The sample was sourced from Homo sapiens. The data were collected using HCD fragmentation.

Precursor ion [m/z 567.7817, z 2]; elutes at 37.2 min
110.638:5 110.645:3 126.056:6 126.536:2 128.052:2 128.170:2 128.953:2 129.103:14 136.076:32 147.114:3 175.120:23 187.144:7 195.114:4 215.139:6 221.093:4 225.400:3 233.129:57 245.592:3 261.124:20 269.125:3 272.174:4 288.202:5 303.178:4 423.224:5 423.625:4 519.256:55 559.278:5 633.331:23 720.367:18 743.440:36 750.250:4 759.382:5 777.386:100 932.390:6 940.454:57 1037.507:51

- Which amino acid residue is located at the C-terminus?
  Arginine [R].

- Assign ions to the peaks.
  y1 at 175.120; y2 at 303.178; y6 at 633.331; y7 at 720.367; y8 at 777.386; y9 at 940.454; y10 at 1037.507; y10²⁺ at 519.256; b2 at 195.114; y8-H2O at 759.382; internal YG at 221.093; internal PY-CO at 233.129; internal PY at 261.124; imm(Y) at 136.076

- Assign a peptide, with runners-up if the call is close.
  PPYGSGSSVQR
Assignment confidence: very strong

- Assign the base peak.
  Peak at m/z 777.386, assigned y8: the last 8 residues (GSGSSVQR), charge 1+.

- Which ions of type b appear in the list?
  b2.

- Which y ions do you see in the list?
  y1, y2, y6, y7, y8, y9 and y10.

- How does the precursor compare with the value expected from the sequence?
  Calculated m/z: 567.7805; error: +2.0 ppm.